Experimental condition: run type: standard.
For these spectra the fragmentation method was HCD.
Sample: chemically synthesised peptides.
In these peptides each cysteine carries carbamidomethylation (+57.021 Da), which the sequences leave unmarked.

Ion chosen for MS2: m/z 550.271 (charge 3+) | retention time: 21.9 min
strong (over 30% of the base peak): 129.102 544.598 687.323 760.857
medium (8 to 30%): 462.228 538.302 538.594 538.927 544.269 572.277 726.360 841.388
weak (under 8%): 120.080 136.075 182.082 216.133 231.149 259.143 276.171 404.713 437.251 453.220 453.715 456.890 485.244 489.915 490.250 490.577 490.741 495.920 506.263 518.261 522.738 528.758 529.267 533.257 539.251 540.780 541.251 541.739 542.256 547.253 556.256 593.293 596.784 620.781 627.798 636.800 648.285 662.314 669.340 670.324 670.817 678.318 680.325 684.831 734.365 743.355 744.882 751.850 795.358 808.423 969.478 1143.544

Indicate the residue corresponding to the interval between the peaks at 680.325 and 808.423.
Here the gap is 128.098, a match for lysine (K) with its residue mass of 128.095.

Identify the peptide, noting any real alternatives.
  KFTESSKDGMTRVY: 99%

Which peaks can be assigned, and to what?
120.080	imm F
136.075	imm Y
182.082	y1
216.133	internal-SK
259.143	b2-NH3
276.171	b2
404.713	b7²⁺
437.251	y3
453.220	b8-H2O²⁺
453.715	b8-NH3²⁺
462.228	b8²⁺
485.244	y8²⁺
490.741	b9²⁺
506.263	b4
528.758	y9²⁺
538.302	y4
544.269	p-H2O³⁺
544.598	p-NH3³⁺
547.253	b10-H2O²⁺
556.256	b10²⁺
572.277	y10²⁺
593.293	b5
627.798	y11-H2O²⁺
636.800	y11²⁺
662.314	b6-H2O
669.340	y5
678.318	y12-H2O²⁺
680.325	b6
684.831	b12²⁺
687.323	y12²⁺
726.360	y6
734.365	b13²⁺
751.850	y13-H2O²⁺
760.857	y13²⁺
808.423	b7
841.388	y7
969.478	y8
1143.544	y10

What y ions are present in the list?
y1, y3, y4, y5, y6, y7, y8, y9, y10, y11, y12 and y13.